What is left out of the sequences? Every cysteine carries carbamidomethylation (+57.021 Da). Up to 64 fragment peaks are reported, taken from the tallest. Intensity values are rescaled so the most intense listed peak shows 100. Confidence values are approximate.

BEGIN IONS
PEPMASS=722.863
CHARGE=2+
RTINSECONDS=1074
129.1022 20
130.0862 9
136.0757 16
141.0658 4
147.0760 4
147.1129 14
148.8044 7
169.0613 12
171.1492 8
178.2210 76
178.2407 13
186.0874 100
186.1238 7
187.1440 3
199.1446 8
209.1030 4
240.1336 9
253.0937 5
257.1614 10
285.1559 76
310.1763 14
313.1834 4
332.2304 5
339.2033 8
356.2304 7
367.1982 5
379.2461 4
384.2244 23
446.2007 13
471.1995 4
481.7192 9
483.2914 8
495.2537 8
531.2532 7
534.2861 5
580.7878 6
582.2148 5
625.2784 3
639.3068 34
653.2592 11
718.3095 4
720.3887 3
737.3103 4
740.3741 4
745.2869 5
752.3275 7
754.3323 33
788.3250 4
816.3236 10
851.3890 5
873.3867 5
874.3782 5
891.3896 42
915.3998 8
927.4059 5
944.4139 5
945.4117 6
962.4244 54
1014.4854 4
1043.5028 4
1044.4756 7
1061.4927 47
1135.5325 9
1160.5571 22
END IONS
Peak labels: 129.1022 = y1-H2O+, 130.0862 = y1-NH3+, 136.0757 = Imm-Y, 147.1129 = y1+, 169.0613 = b2-NH3+, 171.1492 = internal VV-CO, 186.0874 = b2+, 199.1446 = internal VV, 209.1030 = internal AH, 253.0937 = internal HD, 257.1614 = a3+, 285.1559 = b3+, 310.1763 = y2+, 356.2304 = a4+, 367.1982 = b4-NH3+, 384.2244 = b4+, 446.2007 = y8++, 481.7192 = y9++, 483.2914 = b5+, 495.2537 = y4+, 531.2532 = y10++, 580.7878 = y11++, 639.3068 = y6+, 737.3103 = y7-NH3+, 754.3323 = y7+, 873.3867 = y8-H2O+, 874.3782 = y8-NH3+, 891.3896 = y8+, 944.4139 = y9-H2O+, 945.4117 = y9-NH3+, 962.4244 = y9+, 1043.5028 = y10-H2O+, 1044.4756 = y10-NH3+, 1061.4927 = y10+, 1135.5325 = b12+, 1160.5571 = y11+
Interpretation: ANVVVAHDGSGQYK
Match confidence: 0.99
Lower-ranked matches: none found
Theoretical neutral mass: 1443.7106 Da
Share of listed intensity explained: 74%
Cleavages seen: 10 of 13
Precursor neutral mass: 1443.711 Da
Residues whose order the peaks leave open: A1-N2, G9-S10, G11-Q12

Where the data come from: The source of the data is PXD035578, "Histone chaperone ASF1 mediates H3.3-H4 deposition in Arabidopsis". This one is from Arabidopsis thaliana. Recorded for this sample: strain: Col-0; method: IP-MS, 140 min gradient, Orbitrap. Digestion: trypsin. Fragmentation was done with HCD.